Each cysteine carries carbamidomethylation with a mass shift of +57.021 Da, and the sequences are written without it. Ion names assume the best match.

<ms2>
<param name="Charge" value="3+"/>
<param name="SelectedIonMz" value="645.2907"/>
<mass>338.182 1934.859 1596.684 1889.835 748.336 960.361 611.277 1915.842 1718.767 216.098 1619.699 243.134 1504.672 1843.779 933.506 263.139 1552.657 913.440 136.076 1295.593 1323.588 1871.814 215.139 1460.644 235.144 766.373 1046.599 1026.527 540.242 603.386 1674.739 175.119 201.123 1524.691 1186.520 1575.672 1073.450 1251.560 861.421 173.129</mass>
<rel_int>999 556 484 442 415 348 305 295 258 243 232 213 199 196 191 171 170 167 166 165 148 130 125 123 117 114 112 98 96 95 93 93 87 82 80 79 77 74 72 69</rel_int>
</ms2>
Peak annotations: y1 +R at 175.119 | y2 +Y at 338.182 | y4 +SD at 540.242 | y5 +A at 611.277 | y6 +H at 748.336 | y7 +L at 861.421 | y12 at 1504.672 | y13 +D at 1619.699 | y14 +V at 1718.767 | b2 +TN at 216.098 | b8 at 960.361 | b9 +L at 1073.450 | b10 +L at 1186.520 | b11 +H at 1323.588 | b14 +ASD at 1596.684 | a11 at 1295.593 | internal-TI at 215.139 | immonium Y at 136.076
Peptide call: TNVDYTIDLLHASDYR + a calcium ion in place of two protons (+37.947 Da) (site open)
Estimated confidence: very likely, 90%
Next best: none
Precursor neutral mass: 1932.850 Da

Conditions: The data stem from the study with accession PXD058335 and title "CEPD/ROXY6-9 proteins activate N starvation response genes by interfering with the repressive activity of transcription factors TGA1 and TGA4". The sample analysed here came from Arabidopsis thaliana. The sample: strain: Col-0; material: root; treatment: biotin 150 µM, 1 h; extract: streptavidin pull-down of biotinylated proteins. Protein cleavage by trypsin. Recorded on Q Exactive HF. Fragment peaks have been charge-reduced to 1+ wherever their charge could be determined.